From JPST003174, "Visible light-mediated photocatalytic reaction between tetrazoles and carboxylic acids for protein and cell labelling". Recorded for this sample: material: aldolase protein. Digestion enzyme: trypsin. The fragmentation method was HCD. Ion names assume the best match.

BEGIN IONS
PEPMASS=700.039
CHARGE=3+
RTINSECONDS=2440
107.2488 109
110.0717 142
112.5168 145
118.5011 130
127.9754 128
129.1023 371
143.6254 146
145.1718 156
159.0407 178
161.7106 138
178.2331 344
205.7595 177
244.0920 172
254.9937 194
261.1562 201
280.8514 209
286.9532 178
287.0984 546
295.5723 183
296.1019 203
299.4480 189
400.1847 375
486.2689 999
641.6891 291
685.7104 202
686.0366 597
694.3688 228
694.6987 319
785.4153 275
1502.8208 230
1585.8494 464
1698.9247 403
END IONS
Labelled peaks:
261.16: y2
486.27: y4
1585.85: y13
1698.92: y14
159.04: b1
287.10: b2
400.18: b3
129.10: y1-18
694.37: parent-17(3+)
110.07: immonium H
694.70: parent-17(3+) 13C
Plausible peptides:
1) [+43.0058]-DQLIHNLLKEEHVPQNK (0.40)